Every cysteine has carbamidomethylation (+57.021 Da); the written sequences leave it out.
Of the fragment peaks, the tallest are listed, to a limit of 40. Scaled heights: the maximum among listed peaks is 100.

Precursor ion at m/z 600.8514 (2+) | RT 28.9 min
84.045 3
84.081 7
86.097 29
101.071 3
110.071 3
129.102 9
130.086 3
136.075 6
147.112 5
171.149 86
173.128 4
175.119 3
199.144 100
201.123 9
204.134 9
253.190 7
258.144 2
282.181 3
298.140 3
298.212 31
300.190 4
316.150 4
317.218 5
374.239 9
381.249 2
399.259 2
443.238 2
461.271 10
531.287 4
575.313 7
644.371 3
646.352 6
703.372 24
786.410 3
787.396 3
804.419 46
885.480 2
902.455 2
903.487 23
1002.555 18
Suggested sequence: VVVVTGANSGLGK (confidence 0.99)
Molecular formula: C52H93N15O17
Monoisotopic mass: 1199.6874 Da
Share of listed intensity explained: 91%
Bond coverage: 11 of 12
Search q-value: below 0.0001
Protein match: Uncharacterized protein (PTTT1_LOCUS47793, A0A8J9SHY6)
Measured neutral mass: 1199.688 Da
Residues the ladder does not order: none
Fragment annotation:
147.11  y1
204.13  y2
317.22  y3
374.24  y4
461.27  y5
575.31  y6
646.35  y7
703.37  y8
804.42  y9
903.49  y10
1002.56  y11
199.14  b2
298.21  b3
129.10  y1-H2O
130.09  y1-NH3
300.19  y3-NH3
786.41  y9-H2O
787.40  y9-NH3
885.48  y10-H2O
443.24  y10-H2O++
171.15  a2
173.13  int. VT-CO
201.12  int. VT
258.14  int. VTG
399.26  int. VVVT
84.08  imm K-NH3
86.10  imm L/I

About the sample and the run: The sample material stems from Phaeodactylum tricornutum. Proteins were digested with trypsin. Mass spectrometer: Q Exactive Plus.